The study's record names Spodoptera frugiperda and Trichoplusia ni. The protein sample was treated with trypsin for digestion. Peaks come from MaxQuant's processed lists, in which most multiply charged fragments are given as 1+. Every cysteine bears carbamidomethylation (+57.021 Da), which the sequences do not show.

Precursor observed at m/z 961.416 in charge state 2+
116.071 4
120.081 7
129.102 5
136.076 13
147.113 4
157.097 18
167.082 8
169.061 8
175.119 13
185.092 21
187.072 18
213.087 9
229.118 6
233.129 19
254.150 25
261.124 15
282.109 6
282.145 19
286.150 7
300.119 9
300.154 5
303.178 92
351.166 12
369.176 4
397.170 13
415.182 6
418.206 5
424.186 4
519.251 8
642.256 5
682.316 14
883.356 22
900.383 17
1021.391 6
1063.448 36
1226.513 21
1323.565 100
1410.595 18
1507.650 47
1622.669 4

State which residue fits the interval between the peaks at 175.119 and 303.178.
Peak-to-peak difference 128.059; matches glutamine (Q), residue mass 128.059.

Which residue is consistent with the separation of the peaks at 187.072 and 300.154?
The step is 113.082; leucine or isoleucine (L/I) has residue mass 113.084 and matches it.

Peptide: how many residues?
15 residues.

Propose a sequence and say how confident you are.
EGIDPSPYYW(+31.99)YTDQR
Confidence: probable, 90%

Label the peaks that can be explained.
136.076  imm. Y
157.097  int PS-CO
167.082  int PS-H2O
169.061  b2-H2O
175.119  y1
185.092  int PS
187.072  b2
213.087  int DP
229.118  int ID
233.129  int PY-CO
261.124  int PY
282.109  int DPS-H2O
282.145  b3-H2O
286.150  y2-NH3
300.119  int DPS
300.154  b3
303.178  y2
397.170  b4-H2O
415.182  b4
418.206  y3
424.186  int PYY
519.251  y4
642.256  int PYYW(+31.99)
682.316  y5
883.356  y6-NH3
900.383  y6
1063.448  y7
1226.513  y8
1323.565  y9
1410.595  y10
1507.650  y11
1622.669  y12

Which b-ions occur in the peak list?
b2, b3 and b4.

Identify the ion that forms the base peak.
Identity of m/z 1323.565: y9 - the last 9 residues (PYYWYTDQR), charge 1+.

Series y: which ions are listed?
y1, y2, y3, y4, y5, y6, y7, y8, y9, y10, y11 and y12.